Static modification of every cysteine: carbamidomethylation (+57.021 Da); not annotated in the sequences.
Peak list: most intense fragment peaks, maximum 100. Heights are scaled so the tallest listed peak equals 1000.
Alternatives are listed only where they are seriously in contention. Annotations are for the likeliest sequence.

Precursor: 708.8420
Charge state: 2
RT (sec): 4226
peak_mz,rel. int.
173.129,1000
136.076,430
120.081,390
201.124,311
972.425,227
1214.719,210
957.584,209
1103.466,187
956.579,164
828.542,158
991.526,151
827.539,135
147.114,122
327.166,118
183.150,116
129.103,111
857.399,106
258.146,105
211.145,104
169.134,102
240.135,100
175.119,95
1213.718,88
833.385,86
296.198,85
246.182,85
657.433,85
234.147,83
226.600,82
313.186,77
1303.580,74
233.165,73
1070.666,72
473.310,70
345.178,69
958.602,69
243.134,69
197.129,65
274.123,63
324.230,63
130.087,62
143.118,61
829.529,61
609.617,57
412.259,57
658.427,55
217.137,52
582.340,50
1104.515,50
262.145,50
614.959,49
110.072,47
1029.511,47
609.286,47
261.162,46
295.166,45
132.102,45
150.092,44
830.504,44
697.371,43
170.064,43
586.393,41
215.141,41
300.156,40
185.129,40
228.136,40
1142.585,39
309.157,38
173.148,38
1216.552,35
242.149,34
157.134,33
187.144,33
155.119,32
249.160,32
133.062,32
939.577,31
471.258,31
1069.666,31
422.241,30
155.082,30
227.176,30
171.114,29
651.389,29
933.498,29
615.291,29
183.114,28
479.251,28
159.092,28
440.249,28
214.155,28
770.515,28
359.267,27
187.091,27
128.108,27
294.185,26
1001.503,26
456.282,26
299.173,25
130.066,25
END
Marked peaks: 175.119 is y1 | 582.340 is y4 | 697.371 is y5 | 857.399 is y6 | 972.425 is y7 | 1103.466 is y8 | 1216.552 is y9 | 1303.580 is y10 | 201.124 is b2 | 183.114 is b2-H2O | 296.198 is b3-H2O | 173.129 is a2 | 120.081 is imm(F)
Potential peptides:
#1 LSLMDCDFFIR (0.99)
Modifications: only the fixed ones | Chemical formula: C63H97N15O18S2 | Precursor error: +8.3 ppm | Explained intensity: 32% | Cleavages seen: 8 of 10 | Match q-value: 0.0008 | Measured neutral mass: 1415.669 Da

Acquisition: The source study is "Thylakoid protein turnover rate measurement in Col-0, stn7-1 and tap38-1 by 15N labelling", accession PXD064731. Species: Arabidopsis thaliana. Proteins were subjected to digestion with trypsin. The spectra come from Orbitrap Exploris 240, and fragmentation was by HCD.